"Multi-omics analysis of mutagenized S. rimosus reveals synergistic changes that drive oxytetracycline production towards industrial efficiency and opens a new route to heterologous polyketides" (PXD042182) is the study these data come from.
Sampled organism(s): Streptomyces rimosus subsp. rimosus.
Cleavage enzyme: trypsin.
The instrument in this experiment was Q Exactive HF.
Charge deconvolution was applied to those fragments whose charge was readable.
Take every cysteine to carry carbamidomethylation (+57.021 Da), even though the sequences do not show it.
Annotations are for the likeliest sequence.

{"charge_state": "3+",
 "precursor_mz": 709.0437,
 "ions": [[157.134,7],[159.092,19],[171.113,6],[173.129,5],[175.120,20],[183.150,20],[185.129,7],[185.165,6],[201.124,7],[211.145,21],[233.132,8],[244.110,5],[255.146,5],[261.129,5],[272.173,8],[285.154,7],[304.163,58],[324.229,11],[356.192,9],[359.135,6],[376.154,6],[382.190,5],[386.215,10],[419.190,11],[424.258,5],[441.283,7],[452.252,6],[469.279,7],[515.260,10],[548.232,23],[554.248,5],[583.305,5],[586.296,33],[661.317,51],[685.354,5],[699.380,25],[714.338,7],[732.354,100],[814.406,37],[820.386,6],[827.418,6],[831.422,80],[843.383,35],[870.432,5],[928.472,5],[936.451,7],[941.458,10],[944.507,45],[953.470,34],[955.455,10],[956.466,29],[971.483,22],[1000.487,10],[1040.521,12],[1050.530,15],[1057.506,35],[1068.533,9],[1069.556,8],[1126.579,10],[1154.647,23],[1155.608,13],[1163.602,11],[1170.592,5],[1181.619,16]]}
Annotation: 732.35 (y6), 831.42 (y7), 304.16 (y2), 661.32 (y5), 944.51 (y8), 953.47 (b11-H2O), 1154.65 (y10), 548.23 (y4), 971.48 (b11), 211.15 (internal PL), 175.12 (y1), 183.15 (internal PL-CO), 1181.62 (b13), 1050.53 (b12-H2O), 324.23 (internal PLL), 419.19 (y3), 1163.60 (b13-H2O), 1068.53 (b12), 356.19 (b4), 469.28 (b5), 201.12 (internal IS), 441.28 (a5), 714.34 (y6-H2O), 157.13 (a2), 285.15 (internal NGI), 185.13 (b2), 452.25 (b5-NH3), 171.11 (internal GI), 685.35 (b7), 173.13 (internal IS-CO), 870.43 (b10)
Matches:
  LANGISEAGGTPLLVALEDER (almost certain, 99%)
Molecular formula: C91H153N25O33 | Calculated monoisotopic mass: 2124.1063 Da | Explained intensity: 62% | Cleavages seen: 15 of 20 | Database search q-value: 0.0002 | Protein match: Potassium-transporting ATPase ATP-binding subunit (kdpB1, A0ABY3YXL4) | Protein positions: 436-456 | Observed mass: 2124.109 Da